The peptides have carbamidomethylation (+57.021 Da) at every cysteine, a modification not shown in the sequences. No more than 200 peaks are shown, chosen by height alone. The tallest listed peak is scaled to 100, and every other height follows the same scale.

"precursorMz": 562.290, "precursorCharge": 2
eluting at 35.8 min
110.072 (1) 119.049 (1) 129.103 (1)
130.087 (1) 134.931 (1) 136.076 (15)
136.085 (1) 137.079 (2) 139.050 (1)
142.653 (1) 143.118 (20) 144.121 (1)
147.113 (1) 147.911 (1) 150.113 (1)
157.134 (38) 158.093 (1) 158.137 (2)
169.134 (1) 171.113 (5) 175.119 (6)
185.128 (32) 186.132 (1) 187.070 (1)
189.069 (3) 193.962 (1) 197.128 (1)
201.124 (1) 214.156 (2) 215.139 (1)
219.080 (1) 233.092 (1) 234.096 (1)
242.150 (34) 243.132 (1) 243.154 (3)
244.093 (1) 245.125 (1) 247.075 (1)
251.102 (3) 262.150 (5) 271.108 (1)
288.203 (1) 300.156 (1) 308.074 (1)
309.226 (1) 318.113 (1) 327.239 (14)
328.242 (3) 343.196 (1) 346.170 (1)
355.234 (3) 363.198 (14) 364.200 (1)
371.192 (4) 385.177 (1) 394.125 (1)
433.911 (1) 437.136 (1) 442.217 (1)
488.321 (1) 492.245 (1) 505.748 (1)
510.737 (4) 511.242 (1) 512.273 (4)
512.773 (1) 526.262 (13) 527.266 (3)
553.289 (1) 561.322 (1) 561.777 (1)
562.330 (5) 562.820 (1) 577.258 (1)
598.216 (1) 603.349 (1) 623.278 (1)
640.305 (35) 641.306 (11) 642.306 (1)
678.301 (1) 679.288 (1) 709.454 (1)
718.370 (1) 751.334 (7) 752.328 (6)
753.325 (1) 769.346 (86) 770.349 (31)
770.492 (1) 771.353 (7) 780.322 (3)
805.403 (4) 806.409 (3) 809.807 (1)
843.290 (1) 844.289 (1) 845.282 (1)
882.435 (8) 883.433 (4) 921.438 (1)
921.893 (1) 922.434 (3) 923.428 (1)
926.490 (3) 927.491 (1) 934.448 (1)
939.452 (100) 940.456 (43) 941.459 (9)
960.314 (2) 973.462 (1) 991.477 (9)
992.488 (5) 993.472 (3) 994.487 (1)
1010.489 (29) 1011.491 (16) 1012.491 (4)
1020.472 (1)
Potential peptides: {"LAGIENYTSR": "99%"}
Explained intensity: 86%
Backbone bonds with an ion: 9 of 9
Source protein: Protein naked cuticle homolog 2 (NKD2, Q969F2)
Residues: 250-259
Fragment assignments: 175.12 -> y1 +R | 262.15 -> y2 +S | 363.20 -> y3 +T | 526.26 -> y4 +Y | 640.31 -> y5 +N | 769.35 -> y6 +E | 385.18 -> y6^2+ | 882.44 -> y7 +I | 939.45 -> y8 +G | 1010.49 -> y9 +A | 505.75 -> y9^2+ | 185.13 -> b2 +LA | 242.15 -> b3 +G | 355.23 -> b4 +I | 158.09 -> y1-17 | 245.13 -> y2-17 | 346.17 -> y3-17 | 623.28 -> y5-17 | 751.33 -> y6-18 | 921.44 -> y8-18 | 922.43 -> y8-17 | 993.47 -> y9-17 | 157.13 -> a2 | 214.16 -> a3 | 327.24 -> a4 | 553.29 -> precursor-18^2+ | 143.12 -> GI-28 internal | 171.11 -> GI internal | 215.14 -> IE-28 internal | 243.13 -> IE internal | 244.09 -> EN internal | 300.16 -> GIE internal | 371.19 -> AGIE internal | 136.08 -> imm. Y | 137.08 -> imm. Y isotope | 144.12 -> GI-28 internal isotope | 158.14 -> a2 isotope | 186.13 -> b2 isotope | 243.15 -> b3 isotope | 328.24 -> a4 isotope | 364.20 -> y3 isotope | 527.27 -> y4 isotope | 641.31 -> y5 isotope | 642.31 -> y5 2nd isotope | 770.35 -> y6 isotope | 771.35 -> y6 2nd isotope | 883.43 -> y7 isotope | 940.46 -> y8 isotope | 941.46 -> y8 2nd isotope | 1011.49 -> y9 isotope | 1012.49 -> y9 2nd isotope

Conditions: Organism: Homo sapiens. Fragment ions were generated by HCD.